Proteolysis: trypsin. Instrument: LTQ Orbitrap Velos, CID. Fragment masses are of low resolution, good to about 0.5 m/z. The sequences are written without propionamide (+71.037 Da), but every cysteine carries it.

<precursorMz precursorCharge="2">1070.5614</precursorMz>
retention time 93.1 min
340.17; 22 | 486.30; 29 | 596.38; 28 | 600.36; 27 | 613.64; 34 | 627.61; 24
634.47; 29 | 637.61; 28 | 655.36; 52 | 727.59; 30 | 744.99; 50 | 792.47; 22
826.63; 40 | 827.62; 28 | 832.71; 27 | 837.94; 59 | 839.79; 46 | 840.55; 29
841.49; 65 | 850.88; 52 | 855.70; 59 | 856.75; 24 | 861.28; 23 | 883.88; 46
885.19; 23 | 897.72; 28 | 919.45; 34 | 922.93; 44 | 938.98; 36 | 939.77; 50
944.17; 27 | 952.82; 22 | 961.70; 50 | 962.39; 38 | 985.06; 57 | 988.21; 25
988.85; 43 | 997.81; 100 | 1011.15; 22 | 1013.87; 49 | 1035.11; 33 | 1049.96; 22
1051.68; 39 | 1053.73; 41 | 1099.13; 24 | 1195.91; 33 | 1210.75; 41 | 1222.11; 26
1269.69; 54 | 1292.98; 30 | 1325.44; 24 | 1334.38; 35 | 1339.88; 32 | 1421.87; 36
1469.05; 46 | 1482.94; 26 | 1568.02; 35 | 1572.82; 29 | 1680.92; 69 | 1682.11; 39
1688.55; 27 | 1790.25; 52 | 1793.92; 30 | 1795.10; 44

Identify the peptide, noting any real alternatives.
KLEDQLQGGQLEEVILQAE
Estimated probability: 0.99

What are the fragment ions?
486.30: b4+, 727.59: b6+ +QL, 855.70: b7+ +Q, 1210.75: b11+, 1339.88: b12+ +E, 1469.05: b13+ +E, 1568.02: b14+ +V, 1680.92: b15+ +I, 1793.92: b16+ +L, 897.72: b16++, 961.70: b17++ +Q, 596.38: b5-H2O+, 856.75: b7+ isotope, 1682.11: b15+ isotope

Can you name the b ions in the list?
b4, b6, b7, b11, b12, b13, b14, b15, b16 and b17.

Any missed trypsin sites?
Number missed: 1, directly after K1.

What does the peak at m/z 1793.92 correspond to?
m/z 1793.92 corresponds to b16+, i.e. the first 16 residues (KLEDQLQGGQLEEVIL), charge 1+.

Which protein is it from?
NADH dehydrogenase [ubiquinone] 1 alpha subcomplex subunit 5 (NDUFA5, Q16718), residues 67 to 85.